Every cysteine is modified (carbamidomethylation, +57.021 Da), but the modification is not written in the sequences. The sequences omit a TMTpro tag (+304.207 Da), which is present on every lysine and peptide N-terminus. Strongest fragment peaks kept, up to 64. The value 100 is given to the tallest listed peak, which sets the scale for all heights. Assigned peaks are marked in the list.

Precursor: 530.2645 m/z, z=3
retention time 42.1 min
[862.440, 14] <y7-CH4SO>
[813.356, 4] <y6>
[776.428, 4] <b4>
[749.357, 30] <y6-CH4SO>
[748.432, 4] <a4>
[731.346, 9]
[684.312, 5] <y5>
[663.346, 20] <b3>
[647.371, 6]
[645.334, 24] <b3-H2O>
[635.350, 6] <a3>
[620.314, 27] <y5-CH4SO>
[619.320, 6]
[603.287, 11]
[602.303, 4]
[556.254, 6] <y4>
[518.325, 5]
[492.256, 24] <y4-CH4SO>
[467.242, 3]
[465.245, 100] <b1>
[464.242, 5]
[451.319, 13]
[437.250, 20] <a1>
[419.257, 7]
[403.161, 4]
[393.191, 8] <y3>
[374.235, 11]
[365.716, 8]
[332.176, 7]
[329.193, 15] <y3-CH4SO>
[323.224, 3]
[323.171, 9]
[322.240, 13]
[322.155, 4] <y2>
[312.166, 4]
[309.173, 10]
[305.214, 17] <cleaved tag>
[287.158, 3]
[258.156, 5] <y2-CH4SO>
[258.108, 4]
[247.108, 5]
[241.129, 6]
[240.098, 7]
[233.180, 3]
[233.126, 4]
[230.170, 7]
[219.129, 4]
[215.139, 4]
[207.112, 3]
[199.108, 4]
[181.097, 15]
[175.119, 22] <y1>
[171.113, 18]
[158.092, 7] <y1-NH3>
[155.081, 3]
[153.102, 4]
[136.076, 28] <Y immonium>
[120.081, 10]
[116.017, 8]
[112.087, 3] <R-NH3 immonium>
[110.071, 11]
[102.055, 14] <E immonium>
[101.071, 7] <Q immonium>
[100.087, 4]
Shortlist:
- CPTLEQYAM[Oxidation]R (confidence 99%)
PTMs: oxidation on M9; Precursor error: +0.4 ppm; Share of listed intensity explained: 61%; Backbone bonds with an ion: 8 of 9; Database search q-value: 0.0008; Taxon: Homo sapiens; Neutral mass: 1587.772 Da; Order taken from the database: P2-T3

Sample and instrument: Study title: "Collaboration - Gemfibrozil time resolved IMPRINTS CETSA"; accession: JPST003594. The material is from Homo sapiens. Experimental condition: strain: PC3; fraction: 7. For digestion, trypsin was used. Acquired on Q Exactive with HCD.